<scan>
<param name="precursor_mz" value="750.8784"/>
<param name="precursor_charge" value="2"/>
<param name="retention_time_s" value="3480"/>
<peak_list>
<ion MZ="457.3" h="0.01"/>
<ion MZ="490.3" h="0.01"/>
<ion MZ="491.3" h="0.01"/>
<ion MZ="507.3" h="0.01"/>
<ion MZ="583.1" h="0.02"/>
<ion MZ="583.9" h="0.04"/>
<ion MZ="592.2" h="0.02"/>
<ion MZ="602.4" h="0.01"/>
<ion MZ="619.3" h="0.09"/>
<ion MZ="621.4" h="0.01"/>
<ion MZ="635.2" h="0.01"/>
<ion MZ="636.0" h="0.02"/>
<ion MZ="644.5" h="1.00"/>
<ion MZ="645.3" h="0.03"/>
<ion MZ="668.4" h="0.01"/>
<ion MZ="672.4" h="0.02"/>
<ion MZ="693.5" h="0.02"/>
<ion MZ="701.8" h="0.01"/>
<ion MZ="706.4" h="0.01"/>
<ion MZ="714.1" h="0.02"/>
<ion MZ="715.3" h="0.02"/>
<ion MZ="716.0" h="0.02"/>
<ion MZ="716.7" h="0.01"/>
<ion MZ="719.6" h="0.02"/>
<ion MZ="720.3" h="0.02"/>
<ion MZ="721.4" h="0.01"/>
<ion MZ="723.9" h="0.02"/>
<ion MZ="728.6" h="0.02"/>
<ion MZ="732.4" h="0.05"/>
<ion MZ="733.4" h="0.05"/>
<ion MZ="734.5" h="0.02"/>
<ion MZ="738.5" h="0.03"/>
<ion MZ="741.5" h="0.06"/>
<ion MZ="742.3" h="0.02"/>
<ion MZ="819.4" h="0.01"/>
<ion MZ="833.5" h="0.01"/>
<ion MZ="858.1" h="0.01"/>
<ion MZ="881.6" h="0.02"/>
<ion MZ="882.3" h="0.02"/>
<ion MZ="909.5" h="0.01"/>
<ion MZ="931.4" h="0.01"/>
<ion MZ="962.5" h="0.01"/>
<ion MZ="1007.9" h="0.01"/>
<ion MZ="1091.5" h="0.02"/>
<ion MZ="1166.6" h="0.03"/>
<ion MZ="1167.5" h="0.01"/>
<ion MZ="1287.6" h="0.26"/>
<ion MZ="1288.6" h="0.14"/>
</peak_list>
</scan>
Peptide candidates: {"(cam)-GVPVEEIQDTSAAK": "probable"}
Modified residues: carbamidomethylation on the N-terminus
Elemental formula: C63H105N17O25
Calculated mass: 1499.7468 Da
Error: -3.0 ppm
Cleavages seen: 2 of 13
Source protein: Sodium/potassium-transporting ATPase subunit alpha (CGI_10005591, K1R0L4)
Position in protein: 675-688
Interpreted peaks:
- y7, 720.3
- y12, 1287.6
- y12++, 644.5
- y7 iso1, 721.4
- y12 iso1, 1288.6

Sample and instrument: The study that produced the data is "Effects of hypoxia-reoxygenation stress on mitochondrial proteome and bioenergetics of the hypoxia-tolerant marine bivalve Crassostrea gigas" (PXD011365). The sample is from Magallana gigas. Sample details: material: gill mitochondria; extract: phosphoprotein-enriched mitochondrial proteins. Protease: trypsin. The fragmentation method was CID. The fragment scans are low resolution (about ±0.5 m/z).